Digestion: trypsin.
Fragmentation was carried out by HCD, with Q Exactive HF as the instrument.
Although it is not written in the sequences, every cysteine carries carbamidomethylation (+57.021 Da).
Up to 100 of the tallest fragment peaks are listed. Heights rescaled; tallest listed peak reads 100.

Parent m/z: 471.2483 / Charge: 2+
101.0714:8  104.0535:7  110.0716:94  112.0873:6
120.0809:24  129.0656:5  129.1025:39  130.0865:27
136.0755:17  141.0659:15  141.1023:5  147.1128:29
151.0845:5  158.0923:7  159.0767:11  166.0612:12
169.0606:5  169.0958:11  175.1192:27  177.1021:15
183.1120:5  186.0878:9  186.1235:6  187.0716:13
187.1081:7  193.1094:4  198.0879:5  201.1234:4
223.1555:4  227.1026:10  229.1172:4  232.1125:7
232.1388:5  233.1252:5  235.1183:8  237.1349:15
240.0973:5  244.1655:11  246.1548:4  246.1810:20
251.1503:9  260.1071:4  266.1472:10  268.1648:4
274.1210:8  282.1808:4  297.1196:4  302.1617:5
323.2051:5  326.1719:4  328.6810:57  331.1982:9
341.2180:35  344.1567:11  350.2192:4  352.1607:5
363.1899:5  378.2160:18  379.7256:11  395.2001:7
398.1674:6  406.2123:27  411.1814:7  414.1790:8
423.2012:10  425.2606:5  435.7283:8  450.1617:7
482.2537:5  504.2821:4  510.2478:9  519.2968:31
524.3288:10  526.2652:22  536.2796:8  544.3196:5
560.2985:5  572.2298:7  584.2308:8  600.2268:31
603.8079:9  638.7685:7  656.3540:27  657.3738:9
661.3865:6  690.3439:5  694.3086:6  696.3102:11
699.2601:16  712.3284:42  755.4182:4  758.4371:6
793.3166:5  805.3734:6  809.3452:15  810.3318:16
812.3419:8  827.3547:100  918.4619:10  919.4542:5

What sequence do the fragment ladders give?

Precursor m/z 471.2483, charge 2+, neutral mass 940.482 Da.

The y ladder begins at 19.018 (water plus a proton) and is read from the C-terminus:
y1 147.1128: +128.0950 = K
y2 246.1810: +99.0682 = V
y3 406.2123: +160.0313 = C(+57.02)
y4 519.2968: +113.0845 = L/I
y5 656.3540: +137.0572 = H
y6 755.4182: +99.0642 = V
The whole peptide (MH+) lies 186.07 above the last y ion, matching possibly W, or A + D, or E + G

b fragments, read from the N-terminus, starting with one proton (1.007):
b 187.0716: +186.0643 = possibly W, or A + D, or E + G
b 423.2012: +236.1296 = possibly H + V
b 536.2796: +113.0784 = L/I
b 696.3102: +160.0306 = C(+57.02)
Taking water and the last b ion from MH+ leaves 227.17 = possibly K + V

Partial sequence: {186.0643}VHLCVK. Read L as L or I.

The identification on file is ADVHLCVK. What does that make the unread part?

186.0643 = AD (calculated 186.064)
Calculated mass 940.480 Da; observed 940.482 Da.

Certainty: near certain
Annotation:
110.0716: imm. H
129.1025: y1-H2O
130.0865: y1-NH3
147.1128: y1
159.0767: a2
169.0606: b2-H2O
187.0716: b2
246.1810: y2
328.6810: y5^2
350.2192: int(VHL)
352.1607: int(DVH)
378.2160: y6^2
406.2123: y3
411.1814: int(HLC)
423.2012: b4
435.7283: y7^2
510.2478: int(VHLC)
519.2968: y4
536.2796: b5
656.3540: y5
696.3102: b6
755.4182: y6